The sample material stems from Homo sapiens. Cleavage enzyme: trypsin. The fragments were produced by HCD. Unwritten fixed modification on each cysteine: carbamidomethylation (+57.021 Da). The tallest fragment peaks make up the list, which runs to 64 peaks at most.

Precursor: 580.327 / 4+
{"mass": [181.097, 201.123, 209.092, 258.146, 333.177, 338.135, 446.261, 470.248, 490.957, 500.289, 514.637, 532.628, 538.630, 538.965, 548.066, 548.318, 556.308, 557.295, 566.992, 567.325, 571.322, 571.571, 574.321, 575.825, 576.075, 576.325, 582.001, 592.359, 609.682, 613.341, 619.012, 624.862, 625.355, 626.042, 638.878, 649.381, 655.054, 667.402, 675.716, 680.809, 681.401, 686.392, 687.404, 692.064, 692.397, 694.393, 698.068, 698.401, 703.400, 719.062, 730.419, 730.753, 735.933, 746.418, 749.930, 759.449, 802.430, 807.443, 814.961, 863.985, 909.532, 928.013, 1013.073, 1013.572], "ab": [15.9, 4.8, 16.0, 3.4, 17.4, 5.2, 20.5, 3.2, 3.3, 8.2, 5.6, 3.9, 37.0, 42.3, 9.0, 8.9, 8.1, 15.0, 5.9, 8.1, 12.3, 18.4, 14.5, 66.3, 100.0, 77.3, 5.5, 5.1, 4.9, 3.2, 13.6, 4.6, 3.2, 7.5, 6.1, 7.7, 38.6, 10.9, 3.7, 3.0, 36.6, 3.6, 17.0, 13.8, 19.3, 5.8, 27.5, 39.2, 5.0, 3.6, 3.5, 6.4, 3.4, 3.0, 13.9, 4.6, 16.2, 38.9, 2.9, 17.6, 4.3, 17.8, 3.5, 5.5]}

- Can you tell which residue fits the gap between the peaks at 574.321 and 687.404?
  The two peaks differ by 113.083; this matches leucine or isoleucine (L/I), residue mass 113.084.

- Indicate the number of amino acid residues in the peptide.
  The peptide is 20 residues long.

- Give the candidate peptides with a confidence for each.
  EPESTLRALRLLHDLQIGEK 99%

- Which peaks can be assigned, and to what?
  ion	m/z
y3	333.177
y4	446.261
y5	574.321
y6	687.404
y7	802.430
y8^2+	470.248
y15^3+	592.359
y16^3+	626.042
y17^3+	655.054
y18^3+	698.068
y19^3+	730.419
y19^4+	548.066
y2-H2O	258.146
y5-H2O	556.308
y5-NH3	557.295
b2-H2O	209.092
b3-H2O	338.135
b11-H2O^2+	624.862
b12-H2O^2+	681.401
b13-H2O^2+	749.930
b14-H2O^2+	807.443
b15-H2O^2+	863.985
b16-H2O^2+	928.013
b18-H2O^2+	1013.073
precursor-H2O^4+	575.825
precursor-NH3^4+	576.075
y19^4+ isotope	548.318
precursor-NH3^4+ isotope	576.325
y18^3+ isotope	698.401
y19^3+ isotope	730.753
b18-H2O^2+ isotope	1013.572